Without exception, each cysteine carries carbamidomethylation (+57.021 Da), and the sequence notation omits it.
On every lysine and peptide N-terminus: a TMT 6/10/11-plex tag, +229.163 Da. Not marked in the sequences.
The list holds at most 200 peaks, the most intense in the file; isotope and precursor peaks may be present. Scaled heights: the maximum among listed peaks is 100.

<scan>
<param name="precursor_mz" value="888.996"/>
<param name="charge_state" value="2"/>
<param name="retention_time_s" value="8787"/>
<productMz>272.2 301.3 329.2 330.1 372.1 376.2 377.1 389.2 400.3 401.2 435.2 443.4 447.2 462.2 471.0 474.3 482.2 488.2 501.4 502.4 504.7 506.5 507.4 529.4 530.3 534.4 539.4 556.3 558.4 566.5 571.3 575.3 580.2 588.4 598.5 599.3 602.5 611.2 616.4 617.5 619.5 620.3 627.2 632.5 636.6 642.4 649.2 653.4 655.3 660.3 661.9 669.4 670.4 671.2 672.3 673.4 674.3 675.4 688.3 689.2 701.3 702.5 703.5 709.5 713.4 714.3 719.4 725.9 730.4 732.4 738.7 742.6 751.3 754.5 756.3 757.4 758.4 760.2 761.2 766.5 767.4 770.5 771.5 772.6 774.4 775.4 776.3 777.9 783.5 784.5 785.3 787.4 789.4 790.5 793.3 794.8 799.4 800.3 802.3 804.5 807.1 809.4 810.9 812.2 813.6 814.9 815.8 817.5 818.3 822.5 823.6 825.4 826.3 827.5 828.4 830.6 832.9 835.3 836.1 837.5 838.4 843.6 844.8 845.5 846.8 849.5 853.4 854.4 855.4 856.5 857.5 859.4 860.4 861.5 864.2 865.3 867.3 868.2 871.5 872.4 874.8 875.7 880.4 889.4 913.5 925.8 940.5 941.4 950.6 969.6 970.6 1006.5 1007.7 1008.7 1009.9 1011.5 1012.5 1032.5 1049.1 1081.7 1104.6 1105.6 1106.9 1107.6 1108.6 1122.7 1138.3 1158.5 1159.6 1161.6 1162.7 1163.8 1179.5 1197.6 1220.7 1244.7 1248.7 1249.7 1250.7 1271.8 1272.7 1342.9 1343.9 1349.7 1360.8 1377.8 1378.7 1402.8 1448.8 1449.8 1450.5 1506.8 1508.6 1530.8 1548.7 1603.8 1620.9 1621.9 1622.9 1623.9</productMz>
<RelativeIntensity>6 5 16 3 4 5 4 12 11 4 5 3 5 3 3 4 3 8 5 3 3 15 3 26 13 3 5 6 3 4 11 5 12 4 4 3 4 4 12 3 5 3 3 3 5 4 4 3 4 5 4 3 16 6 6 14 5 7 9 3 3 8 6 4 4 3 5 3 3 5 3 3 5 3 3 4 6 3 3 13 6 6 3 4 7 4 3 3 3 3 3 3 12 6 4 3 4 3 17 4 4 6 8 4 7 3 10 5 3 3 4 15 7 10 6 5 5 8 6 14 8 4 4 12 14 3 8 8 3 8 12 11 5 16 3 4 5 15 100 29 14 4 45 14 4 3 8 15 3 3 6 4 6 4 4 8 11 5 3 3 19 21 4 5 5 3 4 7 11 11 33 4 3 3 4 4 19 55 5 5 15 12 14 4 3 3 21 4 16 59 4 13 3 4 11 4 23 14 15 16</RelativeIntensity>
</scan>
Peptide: VAESGPGLAFIAYPR
Estimated confidence: 99%
PTMs: only the fixed ones; Formula: C80[13C]4H130N19[15N]O22; Intensity explained: 22%; Cleavages seen: 13 of 14; Residues the ladder does not order: P14-R15
Identified fragments: 880.4 (precursor-H2O++), 529.4 (b3), 1248.7 (y12), 1104.6 (y10), 329.2 (b1), 1448.8 (y14), 673.4 (b5), 837.5 (y7), 766.5 (y6), 1342.9 (b12), 616.4 (b4), 1161.6 (y11), 400.3 (b2), 827.5 (b7), 838.4 (y7 iso1), 940.5 (b8), 1011.5 (b9), 767.4 (y6 iso1), 272.2 (y2), 828.4 (b7 iso1), 1007.7 (y9), 770.5 (b6), 1271.8 (b11), 674.3 (b5 iso1), 301.3 (a1), 619.5 (y5), 501.4 (a3), 435.2 (y3), 1008.7 (y9 iso1), 655.3 (b5-H2O), 588.4 (a4), 401.2 (b2 iso1), 1360.8 (y13-NH3), 617.5 (b4 iso1), 1377.8 (y13), 950.6 (y8), 771.5 (b6 iso1)

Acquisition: The sample derives from Mus musculus. The sample: strain: NIH3T3; material: cell lysate; extract: biotinylated 20(S)-hydroxycholesterol probe pulldown; method: TMT6plex labelling, real-time search. Digestion protease: trypsin. Method used for fragmentation: CID. MS2 resolution: low (0.5 m/z tolerance).